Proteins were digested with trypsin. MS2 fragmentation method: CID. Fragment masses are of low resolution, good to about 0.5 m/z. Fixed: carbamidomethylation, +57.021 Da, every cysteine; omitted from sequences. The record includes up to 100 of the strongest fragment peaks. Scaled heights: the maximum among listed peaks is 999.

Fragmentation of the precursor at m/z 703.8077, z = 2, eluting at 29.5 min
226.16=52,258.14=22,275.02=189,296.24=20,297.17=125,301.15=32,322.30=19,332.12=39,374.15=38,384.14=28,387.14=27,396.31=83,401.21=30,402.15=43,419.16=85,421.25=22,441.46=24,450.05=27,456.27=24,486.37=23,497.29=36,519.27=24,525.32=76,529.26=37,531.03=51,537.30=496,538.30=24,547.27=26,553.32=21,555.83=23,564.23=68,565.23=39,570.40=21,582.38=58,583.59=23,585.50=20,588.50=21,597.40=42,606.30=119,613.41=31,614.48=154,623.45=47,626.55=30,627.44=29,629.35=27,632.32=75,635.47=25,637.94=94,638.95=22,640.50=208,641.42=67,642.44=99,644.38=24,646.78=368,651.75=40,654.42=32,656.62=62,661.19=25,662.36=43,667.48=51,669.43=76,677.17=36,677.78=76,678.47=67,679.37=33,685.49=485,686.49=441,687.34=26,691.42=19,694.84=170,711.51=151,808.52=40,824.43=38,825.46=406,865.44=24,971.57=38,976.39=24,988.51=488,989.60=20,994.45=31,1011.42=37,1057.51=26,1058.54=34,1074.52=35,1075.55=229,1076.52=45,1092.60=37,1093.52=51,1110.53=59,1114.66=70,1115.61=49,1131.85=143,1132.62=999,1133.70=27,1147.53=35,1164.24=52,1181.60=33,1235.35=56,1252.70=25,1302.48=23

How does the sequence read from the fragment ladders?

The precursor ion at m/z 703.8077 carries charge 2+, so its neutral mass is 1405.601 Da.

y ladder (C-terminus first), start = water + proton (19.018):
y(n) 226.16: +207.14 = an unresolved gap
y(n) 297.17: +71.01 = A
y(n) 396.31: +99.14 = V
y(n) 525.32: +129.01 = E
y(n) 654.42: +129.10 = E
y(n) 711.51: +57.09 = G
y(n) 825.46: +113.95 = N
y(n) 988.51: +163.05 = Y
y(n) 1075.55: +87.04 = S
y(n) 1132.62: +57.07 = G
Between the last y ion and the whole peptide (MH+): 273.99 = maybe C(+57.02) + N, or H + H; order not shown

b ladder (N-terminus first), start = proton (1.007):
b2 275.02: +274.01 = maybe C(+57.02) + N, or H + H; order not shown
b3 332.12: +57.10 = G
b4 419.16: +87.04 = S
b(n) 1011.42: +592.26 = an unresolved gap
b(n) 1110.53: +99.11 = V
b(n) 1181.60: +71.07 = A
Remaining mass between the last b ion and MH+ - H2O: 207.00 = an unresolved gap

Combined: [gap 274.01]GSYNGEEVA[gap 207.14]. These steps give only the mass of each gap.

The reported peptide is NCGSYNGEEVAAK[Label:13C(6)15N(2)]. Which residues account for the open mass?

274.01 = NC[Carbamidomethyl] (calculated 274.074)
207.14 = AK[Label:13C(6)15N(2)] (calculated 207.146)
Its calculated mass is 1405.602 Da, and the precursor gives 1405.601.

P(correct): 99%
Labelled peaks: 226.16 -> y2, 297.17 -> y3, 396.31 -> y4, 525.32 -> y5, 654.42 -> y6, 711.51 -> y7, 825.46 -> y8, 988.51 -> y9, 1075.55 -> y10, 1132.62 -> y11, 646.78 -> y12²⁺, 275.02 -> b2, 332.12 -> b3, 419.16 -> b4, 1011.42 -> b9, 1110.53 -> b10, 1181.60 -> b11, 1057.51 -> y10-H2O, 1058.54 -> y10-NH3, 1114.66 -> y11-H2O, 637.94 -> y12-H2O²⁺, 258.14 -> b2-NH3, 401.21 -> b4-H2O, 402.15 -> b4-NH3, 564.23 -> b5-H2O, 994.45 -> b9-NH3, 1093.52 -> b10-NH3, 694.84 -> parent-H2O²⁺, 989.60 -> y9 M+1, 1076.52 -> y10 M+1, 1133.70 -> y11 M+1